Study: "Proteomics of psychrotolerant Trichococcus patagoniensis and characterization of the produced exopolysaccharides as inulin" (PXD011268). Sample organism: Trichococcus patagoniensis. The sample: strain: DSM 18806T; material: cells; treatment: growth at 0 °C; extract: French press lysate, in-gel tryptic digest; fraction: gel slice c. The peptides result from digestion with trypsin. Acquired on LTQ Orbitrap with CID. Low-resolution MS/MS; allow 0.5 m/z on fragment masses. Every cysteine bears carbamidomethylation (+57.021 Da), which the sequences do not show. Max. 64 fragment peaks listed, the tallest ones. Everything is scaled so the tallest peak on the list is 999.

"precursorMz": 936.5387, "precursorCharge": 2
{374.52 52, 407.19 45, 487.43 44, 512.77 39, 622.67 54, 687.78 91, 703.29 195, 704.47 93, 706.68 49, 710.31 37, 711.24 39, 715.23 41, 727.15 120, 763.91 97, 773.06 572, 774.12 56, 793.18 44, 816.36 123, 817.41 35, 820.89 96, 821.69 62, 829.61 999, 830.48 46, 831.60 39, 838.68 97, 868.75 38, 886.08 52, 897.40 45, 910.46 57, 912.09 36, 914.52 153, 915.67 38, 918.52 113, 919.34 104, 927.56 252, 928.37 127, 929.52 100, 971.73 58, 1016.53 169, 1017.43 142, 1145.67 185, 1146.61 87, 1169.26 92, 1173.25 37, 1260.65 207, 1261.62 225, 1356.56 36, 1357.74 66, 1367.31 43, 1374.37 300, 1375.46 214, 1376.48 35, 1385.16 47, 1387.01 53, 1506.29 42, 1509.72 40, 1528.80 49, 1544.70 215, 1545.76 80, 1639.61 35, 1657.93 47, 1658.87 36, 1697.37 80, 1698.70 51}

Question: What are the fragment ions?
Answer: [(829.61, "y15++"), (773.06, "y14++"), (1374.37, "y12"), (927.56, "precursor-H2O++"), (1544.70, "y14"), (1375.46, "y12 iso1"), (1260.65, "y11"), (703.29, "y6"), (1145.67, "y10"), (1016.53, "y9"), (816.36, "y7"), (727.15, "b7"), (763.91, "y14-H2O++"), (704.47, "y6 iso1"), (687.78, "y12++"), (1146.61, "y10 iso1"), (1545.76, "y14 iso1"), (886.08, "y16++"), (1657.93, "y15"), (487.43, "y4"), (710.31, "b7-NH3"), (1658.87, "y15 iso1"), (1356.56, "y12-H2O"), (817.41, "y7 iso1")]

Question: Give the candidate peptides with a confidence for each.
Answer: TLLGLNDESLISELAKR, 90%